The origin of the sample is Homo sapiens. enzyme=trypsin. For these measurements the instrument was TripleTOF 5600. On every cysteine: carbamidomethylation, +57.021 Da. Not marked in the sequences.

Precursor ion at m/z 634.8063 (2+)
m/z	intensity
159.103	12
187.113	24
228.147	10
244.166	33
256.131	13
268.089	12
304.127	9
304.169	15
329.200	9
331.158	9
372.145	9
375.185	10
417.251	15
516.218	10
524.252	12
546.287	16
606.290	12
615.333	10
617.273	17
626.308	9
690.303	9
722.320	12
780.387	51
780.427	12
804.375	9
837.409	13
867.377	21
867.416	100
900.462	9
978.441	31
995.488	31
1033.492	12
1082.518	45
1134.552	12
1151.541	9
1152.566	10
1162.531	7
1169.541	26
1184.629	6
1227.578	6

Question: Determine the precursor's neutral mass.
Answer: First m/z − 1.00728, then × 2: 1267.598 Da.

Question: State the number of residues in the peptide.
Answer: The peptide has 11 residues.

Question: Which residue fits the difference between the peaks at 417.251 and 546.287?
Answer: The spacing comes out at 129.036. That corresponds to glutamate (E), residue mass 129.043.

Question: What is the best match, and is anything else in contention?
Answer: {"VSSQSFSEIER": "99%"}

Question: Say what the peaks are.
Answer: 867.42 (y7), 780.39 (y6), 1082.52 (y9), 978.44 (y8-NH3), 995.49 (y8), 1169.54 (y10), 546.29 (y4), 417.25 (y3), 256.13 (b3-H2O), 626.31 (precursor-NH3++), 1151.54 (y10-H2O)

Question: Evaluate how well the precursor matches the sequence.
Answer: Calculated m/z: 634.8095; error: -5.0 ppm.

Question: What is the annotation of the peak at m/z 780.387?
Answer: The signal at m/z 780.387 is annotated y6: the last 6 residues (FSEIER), charge 1+.

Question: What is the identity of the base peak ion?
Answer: The peak at m/z 867.416 is the ion y7, which here means the last 7 residues (SFSEIER), charge 1+.

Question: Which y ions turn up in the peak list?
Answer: y3, y4, y6, y7, y8, y9 and y10.